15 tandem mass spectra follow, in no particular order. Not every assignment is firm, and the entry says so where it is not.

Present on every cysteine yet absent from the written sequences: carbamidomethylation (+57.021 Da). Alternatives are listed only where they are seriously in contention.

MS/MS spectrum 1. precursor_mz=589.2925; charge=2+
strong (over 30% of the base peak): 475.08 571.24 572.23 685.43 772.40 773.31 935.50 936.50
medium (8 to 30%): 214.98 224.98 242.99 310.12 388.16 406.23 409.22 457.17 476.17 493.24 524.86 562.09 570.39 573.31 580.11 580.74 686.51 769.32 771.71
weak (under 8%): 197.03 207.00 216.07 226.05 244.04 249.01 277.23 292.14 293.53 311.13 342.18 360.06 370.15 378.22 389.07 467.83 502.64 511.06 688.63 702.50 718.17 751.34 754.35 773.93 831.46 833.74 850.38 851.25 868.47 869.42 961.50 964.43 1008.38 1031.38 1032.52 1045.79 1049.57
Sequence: [Delta:H(2)C(2)]-ESYSIYVYK (prob. 0.55)
Fragment annotation: [(214.98, "a2+"), (224.98, "b2-H2O+"), (242.99, "b2+"), (292.14, "y2-H2O+"), (310.12, "y2+"), (388.16, "b3-H2O+"), (406.23, "b3+"), (409.22, "y3+"), (475.08, "b4-H2O+"), (476.17, "b4-H2O+ M+1"), (493.24, "b4+"), (572.23, "y4+"), (573.31, "y4+ M+1"), (580.11, "parent-H2O++"), (685.43, "y5+"), (686.51, "y5+ M+1"), (751.34, "b6-H2O+"), (754.35, "y6-H2O+"), (769.32, "b6+"), (772.40, "y6+"), (773.31, "y6+ M+1"), (850.38, "b7-H2O+"), (851.25, "b7-H2O+ M+1"), (868.47, "b7+"), (869.42, "b7+ M+1"), (935.50, "y7+"), (936.50, "y7+ M+1"), (1031.38, "b8+")]

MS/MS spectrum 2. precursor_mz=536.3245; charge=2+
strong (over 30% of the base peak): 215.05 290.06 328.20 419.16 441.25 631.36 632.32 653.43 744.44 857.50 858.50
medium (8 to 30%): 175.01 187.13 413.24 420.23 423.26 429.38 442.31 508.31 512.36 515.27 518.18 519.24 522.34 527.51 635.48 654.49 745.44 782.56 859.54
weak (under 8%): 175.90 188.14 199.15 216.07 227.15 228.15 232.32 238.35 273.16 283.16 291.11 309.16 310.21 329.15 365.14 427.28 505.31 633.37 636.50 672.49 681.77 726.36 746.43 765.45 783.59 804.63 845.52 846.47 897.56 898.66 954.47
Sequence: TLLLVLEDR (prob. 0.99)
Fragment annotation: [(175.01, "y1+"), (187.13, "a2+"), (215.05, "b2+"), (273.16, "y2-NH3+"), (290.06, "y2+"), (310.21, "b3-H2O+"), (328.20, "b3+"), (419.16, "y3+"), (420.23, "y3+ M+1"), (423.26, "b4-H2O+"), (429.38, "y7++"), (441.25, "b4+"), (442.31, "b4+ M+1"), (512.36, "a5+"), (515.27, "y4-NH3+"), (522.34, "b5-H2O+"), (527.51, "parent-H2O++"), (631.36, "y5+"), (632.32, "y5+ M+1"), (635.48, "b6-H2O+"), (636.50, "b6-H2O+ M+1"), (653.43, "b6+"), (654.49, "b6+ M+1"), (726.36, "y6-H2O+"), (744.44, "y6+"), (745.44, "y6+ M+1"), (765.45, "b7-NH3+"), (782.56, "b7+"), (783.59, "b7+ M+1"), (857.50, "y7+"), (858.50, "y7+ M+1"), (897.56, "b8+"), (898.66, "b8+ M+1")]

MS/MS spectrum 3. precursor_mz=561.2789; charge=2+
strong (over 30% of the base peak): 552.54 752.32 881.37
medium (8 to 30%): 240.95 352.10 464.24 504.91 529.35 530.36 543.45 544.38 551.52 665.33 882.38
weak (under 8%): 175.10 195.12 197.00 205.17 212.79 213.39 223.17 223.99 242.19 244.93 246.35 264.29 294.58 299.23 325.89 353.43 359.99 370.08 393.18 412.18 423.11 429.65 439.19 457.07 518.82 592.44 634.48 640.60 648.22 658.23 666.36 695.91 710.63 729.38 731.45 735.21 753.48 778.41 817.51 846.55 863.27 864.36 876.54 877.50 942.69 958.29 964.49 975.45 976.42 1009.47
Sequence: [Delta:H(2)C(2)]-LTESNSAM[Oxidation]VK (prob. 0.55)
Fragment annotation: [(223.17, "b2-H2O+"), (240.95, "b2+"), (352.10, "b3-H2O+"), (370.08, "b3+"), (393.18, "y3+"), (439.19, "b4-H2O+"), (457.07, "b4+"), (464.24, "y4+"), (552.54, "parent-H2O++"), (658.23, "b6+"), (665.33, "y6+"), (666.36, "y6+ M+1"), (729.38, "b7+"), (735.21, "y7-NH3+"), (752.32, "y7+"), (753.48, "y7+ M+1"), (863.27, "y8-H2O+"), (864.36, "y8-NH3+"), (881.37, "y8+"), (882.38, "y8+ M+1"), (975.45, "b9+")]

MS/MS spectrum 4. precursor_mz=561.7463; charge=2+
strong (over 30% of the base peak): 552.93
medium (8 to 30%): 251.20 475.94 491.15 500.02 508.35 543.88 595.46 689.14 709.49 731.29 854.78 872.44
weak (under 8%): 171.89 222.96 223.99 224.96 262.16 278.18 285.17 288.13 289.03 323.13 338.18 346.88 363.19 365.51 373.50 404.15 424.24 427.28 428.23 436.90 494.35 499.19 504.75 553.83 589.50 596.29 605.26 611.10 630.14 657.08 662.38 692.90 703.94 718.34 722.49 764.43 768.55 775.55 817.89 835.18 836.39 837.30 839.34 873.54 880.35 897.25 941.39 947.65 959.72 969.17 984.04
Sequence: YSYNTEW[Trp->Kynurenin]R (prob. 0.85)
Fragment annotation: [(251.20, "b2+"), (494.35, "y3+"), (552.93, "parent-H2O++"), (595.46, "y4+"), (596.29, "y4+ M+1"), (709.49, "y5+"), (872.44, "y6+"), (873.54, "y6+ M+1")]

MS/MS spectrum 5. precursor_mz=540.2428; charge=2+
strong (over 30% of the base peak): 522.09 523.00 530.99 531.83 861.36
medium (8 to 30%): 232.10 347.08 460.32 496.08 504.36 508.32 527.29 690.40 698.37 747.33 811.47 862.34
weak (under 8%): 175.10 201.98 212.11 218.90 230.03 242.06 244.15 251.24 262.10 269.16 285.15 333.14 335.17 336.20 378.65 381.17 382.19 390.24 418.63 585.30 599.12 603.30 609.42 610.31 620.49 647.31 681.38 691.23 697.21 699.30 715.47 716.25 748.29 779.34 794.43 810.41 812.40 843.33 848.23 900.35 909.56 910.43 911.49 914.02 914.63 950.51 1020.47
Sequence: AM[Oxidation]NGE[Methyl]SLDGR (prob. 0.85)
Fragment annotation: [(175.10, "y1+"), (218.90, "b2+"), (232.10, "y2+"), (333.14, "b3+"), (347.08, "y3+"), (390.24, "b4+"), (460.32, "y4+"), (530.99, "parent-H2O++"), (690.40, "y6+"), (691.23, "y6+ M+1"), (716.25, "b7-NH3+"), (747.33, "y7+"), (843.33, "y8-H2O+"), (848.23, "b8+"), (861.36, "y8+"), (862.34, "y8+ M+1")]

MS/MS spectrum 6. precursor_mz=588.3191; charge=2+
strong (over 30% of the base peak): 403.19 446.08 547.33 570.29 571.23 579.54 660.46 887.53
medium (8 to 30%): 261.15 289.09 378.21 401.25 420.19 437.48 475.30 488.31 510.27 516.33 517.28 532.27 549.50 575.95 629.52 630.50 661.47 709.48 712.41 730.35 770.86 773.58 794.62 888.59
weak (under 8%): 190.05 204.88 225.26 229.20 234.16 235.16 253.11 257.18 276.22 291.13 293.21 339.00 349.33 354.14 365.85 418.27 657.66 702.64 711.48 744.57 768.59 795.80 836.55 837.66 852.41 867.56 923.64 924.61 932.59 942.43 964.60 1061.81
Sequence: [Delta:H(2)C(2)]-VYNLLTPDSK (prob. 0.90)
Fragment annotation: [(234.16, "y2+"), (261.15, "a2+"), (289.09, "b2+"), (349.33, "y3+"), (403.19, "b3+"), (446.08, "y4+"), (488.31, "a4+"), (516.33, "b4+"), (547.33, "y5+"), (579.54, "parent-H2O++"), (629.52, "b5+"), (630.50, "b5+ M+1"), (660.46, "y6+"), (661.47, "y6+ M+1"), (712.41, "b6-H2O+"), (730.35, "b6+"), (773.58, "y7+"), (887.53, "y8+"), (888.59, "y8+ M+1"), (942.43, "b8+")]

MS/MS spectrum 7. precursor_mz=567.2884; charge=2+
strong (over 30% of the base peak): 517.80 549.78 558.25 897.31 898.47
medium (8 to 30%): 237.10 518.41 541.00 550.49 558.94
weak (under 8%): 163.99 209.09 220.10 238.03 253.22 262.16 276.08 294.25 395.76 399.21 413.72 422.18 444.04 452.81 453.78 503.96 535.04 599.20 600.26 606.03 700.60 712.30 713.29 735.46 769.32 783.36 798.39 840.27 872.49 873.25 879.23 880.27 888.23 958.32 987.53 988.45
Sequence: VHGGALGE[Methyl]HDK (prob. 0.85)
Fragment annotation: [(220.10, "b2-NH3+"), (237.10, "b2+"), (294.25, "b3+"), (399.21, "y3+"), (422.18, "b5+"), (517.80, "y10++"), (535.04, "b6+"), (558.25, "parent-H2O++"), (599.20, "y5+"), (600.26, "y5+ M+1"), (712.30, "y6+"), (713.29, "y6+ M+1"), (735.46, "b8+"), (840.27, "y8+"), (872.49, "b9+"), (897.31, "y9+"), (898.47, "y9+ M+1"), (987.53, "b10+"), (988.45, "b10+ M+1")]

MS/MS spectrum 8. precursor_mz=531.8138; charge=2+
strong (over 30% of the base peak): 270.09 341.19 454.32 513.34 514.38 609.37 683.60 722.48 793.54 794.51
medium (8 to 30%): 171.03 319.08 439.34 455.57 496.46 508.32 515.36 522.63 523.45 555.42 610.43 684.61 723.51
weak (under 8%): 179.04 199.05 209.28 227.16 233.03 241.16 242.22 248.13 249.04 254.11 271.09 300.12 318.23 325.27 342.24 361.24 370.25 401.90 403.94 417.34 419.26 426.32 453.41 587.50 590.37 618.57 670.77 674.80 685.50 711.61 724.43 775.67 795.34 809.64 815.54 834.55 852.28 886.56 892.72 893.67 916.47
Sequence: [Delta:H(2)C(2)]-SGVAITFLTK (prob. 0.85)
Fragment annotation: [(171.03, "b2+"), (242.22, "a3+"), (248.13, "y2+"), (270.09, "b3+"), (341.19, "b4+"), (361.24, "y3+"), (426.32, "a5+"), (454.32, "b5+"), (508.32, "y4+"), (522.63, "parent-H2O++"), (555.42, "b6+"), (609.37, "y5+"), (610.43, "y5+ M+1"), (722.48, "y6+"), (723.51, "y6+ M+1"), (793.54, "y7+"), (794.51, "y7+ M+1"), (815.54, "b8+"), (892.72, "y8+"), (893.67, "y8+ M+1"), (916.47, "b9+")]

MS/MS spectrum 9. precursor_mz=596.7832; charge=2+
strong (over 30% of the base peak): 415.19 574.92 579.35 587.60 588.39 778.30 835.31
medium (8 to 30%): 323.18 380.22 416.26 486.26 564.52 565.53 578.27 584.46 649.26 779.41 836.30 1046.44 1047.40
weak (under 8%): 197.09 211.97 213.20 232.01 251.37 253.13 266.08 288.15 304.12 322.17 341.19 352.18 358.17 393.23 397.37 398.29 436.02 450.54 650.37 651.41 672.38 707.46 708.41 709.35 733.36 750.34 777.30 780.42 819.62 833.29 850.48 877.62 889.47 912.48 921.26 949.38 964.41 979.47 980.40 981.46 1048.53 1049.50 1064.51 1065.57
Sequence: GREE[Methyl]YEGPNK (prob. 0.55); or GRE[Methyl]EYEGPNK (prob. 0.35)
The peaks do not settle the modification site.
Fragment annotation (top candidate): [(197.09, "b2-NH3+"), (341.19, "y3-NH3+"), (358.17, "y3+"), (415.19, "y4+"), (416.26, "y4+ M+1"), (486.26, "b4+"), (587.60, "parent-H2O++"), (649.26, "b5+"), (650.37, "b5+ M+1"), (750.34, "a6+"), (778.30, "b6+"), (779.41, "b6+ M+1"), (833.29, "y7-NH3+"), (835.31, "b7+"), (836.30, "b7+ M+1"), (850.48, "y7+"), (979.47, "y8+"), (980.40, "y8+ M+1"), (1046.44, "b9+")]

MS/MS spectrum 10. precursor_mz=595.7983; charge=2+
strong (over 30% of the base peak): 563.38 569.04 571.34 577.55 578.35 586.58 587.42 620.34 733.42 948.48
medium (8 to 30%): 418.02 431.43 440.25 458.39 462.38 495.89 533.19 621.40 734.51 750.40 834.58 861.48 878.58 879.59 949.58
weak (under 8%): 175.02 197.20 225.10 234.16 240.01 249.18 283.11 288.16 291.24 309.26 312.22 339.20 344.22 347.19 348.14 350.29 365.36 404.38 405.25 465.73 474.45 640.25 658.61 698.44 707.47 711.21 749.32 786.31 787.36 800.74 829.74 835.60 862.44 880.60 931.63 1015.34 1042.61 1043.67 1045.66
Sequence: [Acetyl]-LSSQISAGEEK (prob. 0.85)
Fragment annotation: [(225.10, "b2-H2O+"), (312.22, "b3-H2O+"), (405.25, "y3+"), (431.43, "y8++"), (440.25, "b4-H2O+"), (458.39, "b4+"), (462.38, "y4+"), (533.19, "y5+"), (571.34, "b5+"), (586.58, "parent-H2O++"), (620.34, "y6+"), (621.40, "y6+ M+1"), (733.42, "y7+"), (734.51, "y7+ M+1"), (786.31, "b8+"), (787.36, "b8+ M+1"), (861.48, "y8+"), (862.44, "y8+ M+1"), (948.48, "y9+"), (949.58, "y9+ M+1")]

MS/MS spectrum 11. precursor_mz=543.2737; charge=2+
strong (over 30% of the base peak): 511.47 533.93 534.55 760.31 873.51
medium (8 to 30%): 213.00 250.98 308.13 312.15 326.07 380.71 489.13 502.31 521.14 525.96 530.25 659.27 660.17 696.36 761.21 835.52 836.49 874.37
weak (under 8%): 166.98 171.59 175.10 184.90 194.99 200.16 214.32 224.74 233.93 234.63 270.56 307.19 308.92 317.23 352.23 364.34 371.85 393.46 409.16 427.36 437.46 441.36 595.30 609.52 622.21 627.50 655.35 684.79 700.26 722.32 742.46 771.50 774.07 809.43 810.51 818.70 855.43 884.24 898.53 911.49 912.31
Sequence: [Delta:H(2)C(2)]-VSITEAM[Oxidation]HR (prob. 0.80)
Fragment annotation: [(175.10, "y1+"), (194.99, "b2-H2O+"), (213.00, "b2+"), (308.13, "b3-H2O+"), (312.15, "y2+"), (326.07, "b3+"), (380.71, "y6++"), (409.16, "b4-H2O+"), (427.36, "b4+"), (530.25, "y4+"), (534.55, "parent-H2O++"), (659.27, "y5+"), (660.17, "y5+ M+1"), (760.31, "y6+"), (761.21, "y6+ M+1"), (855.43, "y7-H2O+"), (873.51, "y7+"), (874.37, "y7+ M+1"), (911.49, "b8+"), (912.31, "b8+ M+1")]

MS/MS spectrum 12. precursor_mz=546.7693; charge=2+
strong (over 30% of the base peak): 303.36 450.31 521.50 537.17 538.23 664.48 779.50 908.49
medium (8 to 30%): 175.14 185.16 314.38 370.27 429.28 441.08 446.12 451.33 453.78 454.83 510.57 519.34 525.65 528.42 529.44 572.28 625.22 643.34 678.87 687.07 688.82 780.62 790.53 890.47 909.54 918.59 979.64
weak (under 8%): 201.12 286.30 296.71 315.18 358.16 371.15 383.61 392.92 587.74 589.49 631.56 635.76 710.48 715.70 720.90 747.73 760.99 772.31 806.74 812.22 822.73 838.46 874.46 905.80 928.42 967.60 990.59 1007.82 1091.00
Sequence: LAEDE[Methyl]AFQR (prob. 0.90)
Fragment annotation: [(175.14, "y1+"), (185.16, "b2+"), (303.36, "y2+"), (314.38, "b3+"), (429.28, "b4+"), (450.31, "y3+"), (451.33, "y3+ M+1"), (454.83, "y7++"), (521.50, "y4+"), (538.23, "parent-H2O++"), (572.28, "b5+"), (643.34, "b6+"), (664.48, "y5+"), (779.50, "y6+"), (780.62, "y6+ M+1"), (790.53, "b7+"), (890.47, "y7-H2O+ or a8+"), (908.49, "y7+"), (909.54, "y7+ M+1"), (918.59, "b8+"), (979.64, "y8+")]

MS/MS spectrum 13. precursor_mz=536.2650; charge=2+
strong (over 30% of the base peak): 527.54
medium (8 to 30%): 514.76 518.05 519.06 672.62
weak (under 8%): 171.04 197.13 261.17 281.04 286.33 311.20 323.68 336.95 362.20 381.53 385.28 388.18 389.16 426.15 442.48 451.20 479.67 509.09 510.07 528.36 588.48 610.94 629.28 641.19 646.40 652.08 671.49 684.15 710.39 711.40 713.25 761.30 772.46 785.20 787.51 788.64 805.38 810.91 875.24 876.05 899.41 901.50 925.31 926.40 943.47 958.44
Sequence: none found

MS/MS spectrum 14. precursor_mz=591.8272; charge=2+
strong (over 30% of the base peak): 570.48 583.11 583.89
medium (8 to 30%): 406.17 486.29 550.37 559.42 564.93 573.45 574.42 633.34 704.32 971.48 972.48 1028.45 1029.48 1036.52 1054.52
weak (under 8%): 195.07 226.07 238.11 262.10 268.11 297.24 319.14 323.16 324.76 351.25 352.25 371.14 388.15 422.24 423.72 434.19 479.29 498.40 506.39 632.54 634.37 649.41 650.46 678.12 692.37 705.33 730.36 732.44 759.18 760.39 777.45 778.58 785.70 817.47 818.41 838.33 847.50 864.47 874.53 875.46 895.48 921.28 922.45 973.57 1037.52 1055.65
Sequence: [Delta:H(2)C(2)]-KGPGLAVQSGDK (prob. 0.80)
Fragment annotation: [(262.10, "y2+"), (319.14, "y3+"), (388.15, "y4-H2O+"), (406.17, "y4+"), (479.29, "b5+"), (486.29, "y10++"), (550.37, "b6+"), (583.11, "parent-H2O++"), (633.34, "y6+"), (634.37, "y6+ M+1"), (649.41, "b7+"), (650.46, "b7+ M+1"), (704.32, "y7+"), (705.33, "y7+ M+1"), (760.39, "b8-NH3+"), (777.45, "b8+"), (778.58, "b8+ M+1"), (817.47, "y8+"), (864.47, "b9+"), (874.53, "y9+"), (875.46, "y9+ M+1"), (971.48, "y10+"), (972.48, "y10+ M+1"), (1028.45, "y11+"), (1029.48, "y11+ M+1"), (1036.52, "b11+"), (1037.52, "b11+ M+1")]

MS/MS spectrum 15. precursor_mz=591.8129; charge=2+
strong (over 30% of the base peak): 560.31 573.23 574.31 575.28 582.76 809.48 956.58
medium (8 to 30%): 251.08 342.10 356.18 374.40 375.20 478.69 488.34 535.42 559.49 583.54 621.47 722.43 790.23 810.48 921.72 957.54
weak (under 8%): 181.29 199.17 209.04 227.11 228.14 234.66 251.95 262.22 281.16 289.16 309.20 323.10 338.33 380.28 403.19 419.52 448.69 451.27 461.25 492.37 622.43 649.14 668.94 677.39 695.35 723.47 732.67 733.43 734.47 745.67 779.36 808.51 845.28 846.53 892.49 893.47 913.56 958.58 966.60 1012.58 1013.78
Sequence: [Delta:H(2)C(2)]-LSFSM[Oxidation]SLLSR (prob. 0.55)
Fragment annotation: [(199.17, "a2+"), (209.04, "b2-H2O+"), (227.11, "b2+"), (262.22, "y2+"), (356.18, "b3-H2O+"), (374.40, "b3+"), (375.20, "y3+"), (461.25, "b4+"), (478.69, "y8++"), (488.34, "y4+"), (582.76, "parent-H2O++"), (677.39, "b6-H2O+"), (695.35, "b6+"), (722.43, "y6+"), (723.47, "y6+ M+1"), (790.23, "b7-H2O+"), (808.51, "b7+"), (809.48, "y7+"), (810.48, "y7+ M+1"), (921.72, "b8+"), (956.58, "y8+"), (957.54, "y8+ M+1")]

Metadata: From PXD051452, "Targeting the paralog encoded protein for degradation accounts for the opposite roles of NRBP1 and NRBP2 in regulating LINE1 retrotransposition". Sample: Homo sapiens. Digest: trypsin. Fragment m/z values are accurate only to about 0.5.